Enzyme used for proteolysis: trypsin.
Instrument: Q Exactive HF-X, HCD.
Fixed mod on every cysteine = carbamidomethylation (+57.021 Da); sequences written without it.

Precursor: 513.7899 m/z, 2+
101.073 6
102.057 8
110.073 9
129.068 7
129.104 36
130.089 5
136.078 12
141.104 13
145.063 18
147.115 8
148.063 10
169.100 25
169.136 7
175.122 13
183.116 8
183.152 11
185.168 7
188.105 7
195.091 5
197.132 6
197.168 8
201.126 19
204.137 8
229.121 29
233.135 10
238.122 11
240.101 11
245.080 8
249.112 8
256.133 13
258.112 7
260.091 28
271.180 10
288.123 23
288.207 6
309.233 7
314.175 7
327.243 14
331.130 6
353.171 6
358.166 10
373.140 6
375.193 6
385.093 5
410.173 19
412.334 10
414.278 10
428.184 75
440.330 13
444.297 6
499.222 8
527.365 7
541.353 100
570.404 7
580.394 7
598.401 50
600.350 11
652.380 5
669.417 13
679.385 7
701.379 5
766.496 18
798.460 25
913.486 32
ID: IDEQPGVIR
Conf.: 99%
Runners-up: none found
PTMs: none; Precursor error: +14.3 ppm; Backbone bonds with an ion: 7 of 8; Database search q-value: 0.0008; Protein: Glutamine--fructose-6-phosphate aminotransferase [isomerizing] (glmS, A0A2X0QFP9); Protein positions: 258-266; Taxon: Brochothrix thermosphacta; Peptide ends: one end was not made by the enzyme; Order taken from the database: G6-V7
Identified fragments:
* 175.122 = y1 +R
* 288.207 = y2 +I
* 444.297 = y4 +GV
* 541.353 = y5 +P
* 271.180 = y5++
* 669.417 = y6 +Q
* 798.460 = y7 +E
* 913.486 = y8 +D
* 229.121 = b2 +ID
* 358.166 = b3 +E
* 201.126 = a2
* 373.140 = internal-DEQ
* 101.073 = immonium Q
* 102.057 = immonium E